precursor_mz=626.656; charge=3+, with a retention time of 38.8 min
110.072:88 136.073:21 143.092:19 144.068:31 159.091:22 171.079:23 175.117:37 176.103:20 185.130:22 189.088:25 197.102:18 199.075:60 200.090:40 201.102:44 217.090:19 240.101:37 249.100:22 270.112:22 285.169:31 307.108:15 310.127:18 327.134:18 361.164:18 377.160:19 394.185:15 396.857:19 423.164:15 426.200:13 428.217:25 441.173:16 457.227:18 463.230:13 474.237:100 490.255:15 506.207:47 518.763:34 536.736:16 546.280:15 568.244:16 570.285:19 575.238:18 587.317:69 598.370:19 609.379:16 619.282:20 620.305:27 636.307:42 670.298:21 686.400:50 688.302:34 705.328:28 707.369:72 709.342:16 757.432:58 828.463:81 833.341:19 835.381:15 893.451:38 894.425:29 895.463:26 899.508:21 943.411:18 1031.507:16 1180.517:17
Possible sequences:
1. QHQELSQQAAAVIGNQR, 0.99
Molecular formula: C77H128N28O27
Calculated monoisotopic mass: 1876.9504 Da
Share of listed intensity explained: 38%
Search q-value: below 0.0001
From protein: Phage shock protein A (IM30), suppresses sigma54-dependent transcription (Cgl1961, Q8NP60)
Protein positions: 40-56
Stretches of unproven order: Q1-Q3, E4-L5, S6-Q7, G14-Q16
Peak assignments: 110.072 (imm. H), 175.117 (y1), 249.100 (b2-NH3), 377.160 (b3-NH3), 394.185 (b3), 426.200 (b7++), 474.237 (y4), 506.207 (b4-NH3), 587.317 (y5), 619.282 (b5-NH3), 636.307 (b5), 686.400 (y6), 705.328 (b6-H2O), 757.432 (y7), 828.463 (y8), 899.508 (y9)

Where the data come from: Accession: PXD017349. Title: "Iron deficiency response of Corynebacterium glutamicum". The material is from Corynebacterium glutamicum ATCC 13032. Experimental condition: strain: ATCC 13032; genotype: wild type; material: cells; medium: glucose minimal medium; time: late exponential phase; treatment: regular iron; dose: 36 µM iron. For digestion, trypsin was used. The peptides were measured on TripleTOF 6600.